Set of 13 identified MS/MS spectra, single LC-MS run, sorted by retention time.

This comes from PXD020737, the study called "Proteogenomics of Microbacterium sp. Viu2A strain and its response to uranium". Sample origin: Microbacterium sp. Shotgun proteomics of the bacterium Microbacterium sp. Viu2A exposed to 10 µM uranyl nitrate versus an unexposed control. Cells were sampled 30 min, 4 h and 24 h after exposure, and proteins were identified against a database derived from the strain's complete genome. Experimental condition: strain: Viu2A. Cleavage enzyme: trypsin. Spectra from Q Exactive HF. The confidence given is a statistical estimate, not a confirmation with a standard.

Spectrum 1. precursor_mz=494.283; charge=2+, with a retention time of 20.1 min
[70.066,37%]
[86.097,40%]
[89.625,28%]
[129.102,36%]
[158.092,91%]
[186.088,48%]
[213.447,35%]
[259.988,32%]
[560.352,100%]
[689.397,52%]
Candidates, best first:
1) NALEGTKVR	probable
Modifications: none; Calculated mass: 986.5509 Da; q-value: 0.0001
Explained peaks:
- y5, 560.352
- y6 +E, 689.397
- b2 +NA, 186.088
- a2, 158.092
- imm L/I, 86.097

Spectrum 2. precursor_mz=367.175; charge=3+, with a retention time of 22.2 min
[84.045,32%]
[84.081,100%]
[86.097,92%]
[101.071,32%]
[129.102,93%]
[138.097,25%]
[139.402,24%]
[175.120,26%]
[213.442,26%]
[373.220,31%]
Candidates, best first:
1) M(ox)GWHAQPTR	probable
Modifications: oxidation on M1; Calculated mass: 1098.5029 Da; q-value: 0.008
Explained peaks:
- y1 +R, 175.120
- y3 +PT, 373.220
- imm Q-NH3, 84.045
- imm Q, 101.071

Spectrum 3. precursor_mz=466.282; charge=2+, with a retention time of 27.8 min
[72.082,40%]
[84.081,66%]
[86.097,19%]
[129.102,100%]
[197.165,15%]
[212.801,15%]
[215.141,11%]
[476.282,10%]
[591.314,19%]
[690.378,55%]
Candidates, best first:
1) KIVDTVTR	probable
Modifications: none; Calculated mass: 930.5498 Da; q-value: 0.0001
Explained peaks:
- y4, 476.282
- y5 +D, 591.314
- y6 +V, 690.378
- imm V, 72.082
- imm K-NH3, 84.081
- imm L/I, 86.097

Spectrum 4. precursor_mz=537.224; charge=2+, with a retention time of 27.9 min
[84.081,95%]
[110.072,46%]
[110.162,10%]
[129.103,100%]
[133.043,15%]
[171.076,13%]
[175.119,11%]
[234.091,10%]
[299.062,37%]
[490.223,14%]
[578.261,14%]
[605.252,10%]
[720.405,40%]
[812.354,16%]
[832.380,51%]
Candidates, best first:
1) C(cam)TSFAEC(cam)AK	probable
Modifications: carbamidomethylation on C1 and carbamidomethylation on C7; Calculated mass: 1072.4318 Da; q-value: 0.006
Explained peaks:
- y5, 578.261
- y7 +SF, 812.354
- y1-H2O, 129.103
- a1, 133.043
- a2, 234.091
- imm K-NH3, 84.081

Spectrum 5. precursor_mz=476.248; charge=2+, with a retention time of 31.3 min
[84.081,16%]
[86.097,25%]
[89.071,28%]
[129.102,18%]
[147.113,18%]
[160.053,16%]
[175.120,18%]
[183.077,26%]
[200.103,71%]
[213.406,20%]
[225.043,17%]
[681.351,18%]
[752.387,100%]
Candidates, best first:
1) AQAELYTR	probable
Modifications: none; Calculated mass: 950.4821 Da; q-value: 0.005
Explained peaks:
- y1 +R, 175.120
- y5, 681.351
- y6 +A, 752.387
- b2 +AQ, 200.103
- b2-NH3, 183.077
- imm L/I, 86.097

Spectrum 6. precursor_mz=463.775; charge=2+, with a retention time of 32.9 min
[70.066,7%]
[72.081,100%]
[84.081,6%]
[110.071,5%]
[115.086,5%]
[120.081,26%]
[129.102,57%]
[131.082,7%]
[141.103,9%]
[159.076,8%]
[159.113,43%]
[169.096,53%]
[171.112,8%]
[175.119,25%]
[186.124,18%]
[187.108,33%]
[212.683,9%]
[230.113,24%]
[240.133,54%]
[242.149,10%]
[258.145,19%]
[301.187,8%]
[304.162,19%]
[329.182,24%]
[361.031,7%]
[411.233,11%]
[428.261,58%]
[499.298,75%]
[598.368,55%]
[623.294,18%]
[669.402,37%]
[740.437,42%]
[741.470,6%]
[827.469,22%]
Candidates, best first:
1) VSAAVAPGVR	secure
Modifications: none; Calculated mass: 925.5345 Da; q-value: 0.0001
Explained peaks:
- y1 +R, 175.119
- y4 +PGV, 428.261
- y5 +A, 499.298
- y6 +V, 598.368
- y7 +A, 669.402
- y8 +A, 740.437
- y9 +S, 827.469
- b2 +VS, 187.108
- b3 +A, 258.145
- b4 +A, 329.182
- y4-NH3, 411.233
- b2-H2O, 169.096
- b3-H2O, 240.133
- a2, 159.113
- a4, 301.187
- internal-SA-CO, 131.082
- internal-SA, 159.076
- internal-AV, 171.112
- internal-SAA, 230.113
- internal-AAV, 242.149
- imm P, 70.066
- imm V, 72.081

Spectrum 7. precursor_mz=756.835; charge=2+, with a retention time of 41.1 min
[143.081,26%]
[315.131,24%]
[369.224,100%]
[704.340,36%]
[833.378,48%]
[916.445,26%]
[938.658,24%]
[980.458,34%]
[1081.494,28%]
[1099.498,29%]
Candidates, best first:
1) AASSDTFESM(ox)TPPR	probable
Modifications: oxidation on M10; Calculated mass: 1511.6562 Da; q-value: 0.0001
Explained peaks:
- y3 +PPR, 369.224
- y6 +SM(ox)T, 704.340
- y7 +E, 833.378
- y8 +F, 980.458
- y9 +T, 1081.494
- b2 +AA, 143.081
- y8-CH4SO, 916.445

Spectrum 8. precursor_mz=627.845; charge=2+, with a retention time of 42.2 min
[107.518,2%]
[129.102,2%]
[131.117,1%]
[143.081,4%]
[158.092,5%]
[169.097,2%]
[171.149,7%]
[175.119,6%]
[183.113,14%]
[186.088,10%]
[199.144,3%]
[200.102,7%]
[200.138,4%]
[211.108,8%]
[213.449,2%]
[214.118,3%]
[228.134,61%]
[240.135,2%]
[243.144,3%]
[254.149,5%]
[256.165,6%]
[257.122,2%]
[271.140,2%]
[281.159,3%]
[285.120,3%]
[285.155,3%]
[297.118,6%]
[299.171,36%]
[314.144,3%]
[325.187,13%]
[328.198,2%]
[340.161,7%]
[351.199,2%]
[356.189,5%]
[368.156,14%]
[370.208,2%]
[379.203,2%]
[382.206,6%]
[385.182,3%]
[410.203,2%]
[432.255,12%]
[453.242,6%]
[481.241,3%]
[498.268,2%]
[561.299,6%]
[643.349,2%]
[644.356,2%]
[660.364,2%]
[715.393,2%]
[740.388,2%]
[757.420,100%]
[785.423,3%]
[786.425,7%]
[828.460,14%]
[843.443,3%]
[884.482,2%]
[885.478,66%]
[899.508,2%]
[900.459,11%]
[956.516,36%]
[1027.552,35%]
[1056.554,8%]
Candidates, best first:
1) LNAAGAPVEGTVR	secure
Modifications: none; Calculated mass: 1253.6728 Da; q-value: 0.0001
Explained peaks:
- y1 +R, 175.119
- y4 +GTV, 432.255
- y5 +E, 561.299
- y6 +V, 660.364
- y7 +P, 757.420
- y8 +A, 828.460
- y9 +G, 885.478
- y10 +A, 956.516
- y11 +A, 1027.552
- b2 +LN, 228.134
- b3 +A, 299.171
- b4 +A, 370.208
- b6 +GA, 498.268
- y1-NH3, 158.092
- y7-NH3, 740.388
- b2-NH3, 211.108
- b3-H2O, 281.159
- b5-NH3, 410.203
- b6-NH3, 481.241
- a2, 200.138
- internal-AA, 143.081
- internal-AP, 169.097
- internal-NA, 186.088
- internal-AAG, 200.102
- internal-NAA, 257.122
- internal-AAGA, 271.140
- internal-NAAG, 314.144
- internal-GAPV, 325.187
Further peaks fit a co-eluting peptide: VVGVGGGGVNAVNR [z=2] - b2 199.144, b3 256.165, y8 786.425, y9 843.443, y10 900.459, y12 1056.554

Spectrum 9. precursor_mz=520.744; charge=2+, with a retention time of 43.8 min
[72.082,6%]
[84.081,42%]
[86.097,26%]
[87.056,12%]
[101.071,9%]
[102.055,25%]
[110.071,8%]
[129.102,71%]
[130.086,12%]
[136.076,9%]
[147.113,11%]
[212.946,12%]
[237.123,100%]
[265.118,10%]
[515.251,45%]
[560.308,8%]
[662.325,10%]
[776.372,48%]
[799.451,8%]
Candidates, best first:
1) TYNFPENR	probable
Modifications: none; Calculated mass: 1039.4723 Da; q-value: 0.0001
Explained peaks:
- y4, 515.251
- y5 +F, 662.325
- y6 +N, 776.372
- b2 +TY, 265.118
- a2, 237.123
- imm N, 87.056
- imm E, 102.055
- imm Y, 136.076

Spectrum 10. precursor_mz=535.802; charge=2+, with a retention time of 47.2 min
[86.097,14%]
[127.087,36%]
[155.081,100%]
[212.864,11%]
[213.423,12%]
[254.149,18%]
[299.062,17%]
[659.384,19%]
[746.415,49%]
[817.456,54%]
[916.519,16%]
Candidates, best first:
1) GPVASGLTNVR	probable
Modifications: none; Calculated mass: 1069.5880 Da; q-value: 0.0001
Explained peaks:
- y6, 659.384
- y7 +S, 746.415
- y8 +A, 817.456
- y9 +V, 916.519
- b2 +GP, 155.081
- b3 +V, 254.149
- a2, 127.087
- imm L/I, 86.097

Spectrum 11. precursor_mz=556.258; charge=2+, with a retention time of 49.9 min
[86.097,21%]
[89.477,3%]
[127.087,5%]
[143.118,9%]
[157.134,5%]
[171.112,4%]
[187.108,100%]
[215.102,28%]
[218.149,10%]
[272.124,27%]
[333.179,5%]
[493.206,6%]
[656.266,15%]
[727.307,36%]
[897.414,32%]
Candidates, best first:
1) DVGLAYC(cam)DAK	secure
Modifications: carbamidomethylation on C7; Calculated mass: 1110.5016 Da; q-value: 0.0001
Explained peaks:
- y2 +AK, 218.149
- y3 +D, 333.179
- y4 +C(cam), 493.206
- y5 +Y, 656.266
- y6 +A, 727.307
- y8 +GL, 897.414
- b2 +DV, 215.102
- b3 +G, 272.124
- a2, 187.108
- internal-GL-CO, 143.118
- internal-GL, 171.112
- imm L/I, 86.097

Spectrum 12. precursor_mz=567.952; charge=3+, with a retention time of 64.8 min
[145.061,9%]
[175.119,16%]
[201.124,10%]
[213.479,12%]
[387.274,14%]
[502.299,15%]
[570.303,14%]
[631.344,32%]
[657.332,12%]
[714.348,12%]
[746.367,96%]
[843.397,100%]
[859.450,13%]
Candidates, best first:
1) GDRGLASGEIDEDIVR	secure
Modifications: none; Calculated mass: 1700.8329 Da; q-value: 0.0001
Explained peaks:
- y1 +R, 175.119
- y3 +IV, 387.274
- y4 +D, 502.299
- y5 +E, 631.344
- y6 +D, 746.367
- y7 +I, 859.450
- b6, 570.303
- b7 +S, 657.332
- b8 +G, 714.348
- b9 +E, 843.397
- a2, 145.061

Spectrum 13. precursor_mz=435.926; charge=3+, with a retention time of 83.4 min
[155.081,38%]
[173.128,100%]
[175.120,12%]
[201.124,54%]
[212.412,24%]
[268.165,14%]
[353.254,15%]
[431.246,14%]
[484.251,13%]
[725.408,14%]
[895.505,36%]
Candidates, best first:
1) SLIPGLLQTAHR	probable
Modifications: none; Calculated mass: 1304.7565 Da; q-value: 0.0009
Explained peaks:
- y1 +R, 175.120
- y6, 725.408
- y8 +GL, 895.505
- b2 +SL, 201.124
- a2, 173.128
- internal-PG, 155.081
- internal-IPG, 268.165